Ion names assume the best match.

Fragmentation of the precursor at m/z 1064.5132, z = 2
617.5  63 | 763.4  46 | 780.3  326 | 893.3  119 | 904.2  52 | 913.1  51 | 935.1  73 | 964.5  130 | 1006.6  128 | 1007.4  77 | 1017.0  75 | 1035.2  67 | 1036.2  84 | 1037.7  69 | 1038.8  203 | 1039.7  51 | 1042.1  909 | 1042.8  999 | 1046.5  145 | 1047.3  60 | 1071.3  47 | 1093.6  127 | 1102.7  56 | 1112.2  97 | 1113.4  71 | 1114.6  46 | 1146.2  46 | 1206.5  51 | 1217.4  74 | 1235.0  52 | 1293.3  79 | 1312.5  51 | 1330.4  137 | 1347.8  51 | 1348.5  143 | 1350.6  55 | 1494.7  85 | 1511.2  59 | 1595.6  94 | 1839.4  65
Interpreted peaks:
mz,ion
780.3,y6
893.3,y7 +I
964.5,y8 +A
1093.6,y9 +E
1206.5,y10 +I
1350.6,y12 +GS
1494.7,y14 +GS
1595.6,y15 +T
935.1,y18^2 +DSA
1035.2,b11
1348.5,b14 +EAI
763.4,y6-NH3
904.2,b10-H2O
1146.2,b12-H2O
1217.4,b13-H2O
1330.4,b14-H2O
Possible peptides: {"MQDSATGSGSIEAIYNTINR": 0.99}
Elemental formula: C87H142N26O34S
Theoretical neutral mass: 2126.9902 Da
Precursor mass error: +10.1 ppm
Explained intensity: 31%
Backbone bonds with an ion: 9 of 19
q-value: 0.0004
Protein: 2-isopropylmalate synthase (leuA, A0A2T5IAV5)
Residues: 424-443
Observed mass: 2127.012 Da

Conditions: Taxon: Trichococcus patagoniensis. Digestion was done with trypsin. Which instrument and fragmentation? LTQ Orbitrap and CID. Fragment tolerance: 0.5 m/z.